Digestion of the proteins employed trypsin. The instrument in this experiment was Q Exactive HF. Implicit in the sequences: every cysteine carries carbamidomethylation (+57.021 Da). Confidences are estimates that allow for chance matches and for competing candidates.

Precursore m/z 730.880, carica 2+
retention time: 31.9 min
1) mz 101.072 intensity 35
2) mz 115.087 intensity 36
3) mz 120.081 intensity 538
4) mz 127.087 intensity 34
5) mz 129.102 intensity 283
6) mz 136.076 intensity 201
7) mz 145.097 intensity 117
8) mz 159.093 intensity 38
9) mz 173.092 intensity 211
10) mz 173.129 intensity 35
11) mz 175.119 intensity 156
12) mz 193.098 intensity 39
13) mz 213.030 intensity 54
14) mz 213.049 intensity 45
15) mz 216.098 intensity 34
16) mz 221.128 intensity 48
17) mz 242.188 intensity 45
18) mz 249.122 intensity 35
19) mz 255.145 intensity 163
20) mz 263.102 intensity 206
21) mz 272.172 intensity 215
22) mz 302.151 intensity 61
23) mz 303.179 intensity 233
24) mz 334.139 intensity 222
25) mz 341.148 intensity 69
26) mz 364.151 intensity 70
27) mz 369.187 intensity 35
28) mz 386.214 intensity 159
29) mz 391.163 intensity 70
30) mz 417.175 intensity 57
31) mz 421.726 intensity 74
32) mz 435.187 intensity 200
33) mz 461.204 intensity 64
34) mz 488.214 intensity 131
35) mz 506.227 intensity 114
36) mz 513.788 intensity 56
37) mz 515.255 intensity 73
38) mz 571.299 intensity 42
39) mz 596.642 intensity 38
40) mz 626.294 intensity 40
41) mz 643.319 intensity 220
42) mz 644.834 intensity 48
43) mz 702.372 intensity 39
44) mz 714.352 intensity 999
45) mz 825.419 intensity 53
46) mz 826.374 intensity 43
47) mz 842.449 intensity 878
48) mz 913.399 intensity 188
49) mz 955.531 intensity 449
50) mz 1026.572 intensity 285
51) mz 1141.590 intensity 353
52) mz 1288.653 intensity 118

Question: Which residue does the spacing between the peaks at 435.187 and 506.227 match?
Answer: Delta = 71.040; match: alanine (A) (residue mass 71.037).

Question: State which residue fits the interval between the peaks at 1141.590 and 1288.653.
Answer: The gap is 147.063, which matches phenylalanine (F), residue mass 147.068.

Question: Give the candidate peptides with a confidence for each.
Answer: ATFDALKAQENPR, confident, 99%

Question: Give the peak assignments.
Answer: imm Q = 101.072 | imm F = 120.081 | a2 = 145.097 | b2 = 173.092 | y1 = 175.119 | internal TF-CO = 221.128 | internal LK = 242.188 | internal TF = 249.122 | y2-NH3 = 255.145 | internal FD = 263.102 | y2 = 272.172 | b3-H2O = 302.151 | internal FDA = 334.139 | internal ENP = 341.148 | internal TFD = 364.151 | y3-NH3 = 369.187 | y3 = 386.214 | b4-H2O = 417.175 | y7++ = 421.726 | b4 = 435.187 | b5-H2O = 488.214 | b5 = 506.227 | y9++ = 513.788 | y4 = 515.255 | y10++ = 571.299 | y5-NH3 = 626.294 | y5 = 643.319 | y11++ = 644.834 | y6 = 714.352 | y7-NH3 = 825.419 | y7 = 842.449 | y8 = 955.531 | y9 = 1026.572 | y10 = 1141.590 | y11 = 1288.653

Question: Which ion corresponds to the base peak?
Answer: That peak, m/z 714.352, is y6: the last 6 residues (AQENPR), charge 1+.

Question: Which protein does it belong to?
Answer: Small ribosomal subunit protein uS5 (rpsE, A0A1I7NCP8, Hyphomicrobium facile), residues 149 to 161 (shared; other genes: 1).

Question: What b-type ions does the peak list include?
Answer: b2, b4 and b5.